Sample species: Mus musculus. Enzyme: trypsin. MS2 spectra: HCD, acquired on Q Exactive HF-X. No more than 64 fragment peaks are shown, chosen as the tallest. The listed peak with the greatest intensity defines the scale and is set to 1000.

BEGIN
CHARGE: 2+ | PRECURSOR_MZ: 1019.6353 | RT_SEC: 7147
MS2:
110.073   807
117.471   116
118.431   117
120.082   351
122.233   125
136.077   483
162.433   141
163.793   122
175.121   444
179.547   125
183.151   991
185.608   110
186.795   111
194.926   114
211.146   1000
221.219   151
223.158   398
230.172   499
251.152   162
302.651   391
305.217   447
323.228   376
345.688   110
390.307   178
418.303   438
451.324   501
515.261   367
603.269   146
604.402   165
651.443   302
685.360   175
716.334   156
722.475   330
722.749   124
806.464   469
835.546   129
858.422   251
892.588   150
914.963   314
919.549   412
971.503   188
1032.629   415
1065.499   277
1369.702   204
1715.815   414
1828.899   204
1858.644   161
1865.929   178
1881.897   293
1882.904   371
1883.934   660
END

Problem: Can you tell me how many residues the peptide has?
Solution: The peptide has 14 residues.

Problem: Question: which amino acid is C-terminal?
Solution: It is lysine (K).

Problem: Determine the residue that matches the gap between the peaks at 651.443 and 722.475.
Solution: The two peaks differ by 71.032; this matches alanine (A), residue mass 71.037.

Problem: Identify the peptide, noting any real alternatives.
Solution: [+304.2071]-ISVSDLINGIASLK[+304.2071], probability 0.99

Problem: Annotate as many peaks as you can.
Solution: 305.217: tag ion; 390.307: a1; 418.303: b1; 451.324: y1; 604.402: b3; 651.443: y3; 722.475: y4; 806.464: b5; 892.588: y6; 919.549: b6; 1032.629: b7

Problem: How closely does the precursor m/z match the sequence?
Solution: theoretical_mz=1019.6238; error=+11.3 ppm.

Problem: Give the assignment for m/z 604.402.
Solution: The annotation at m/z 604.402 is b3, which stands for the first 3 residues (ISV), charge 1+.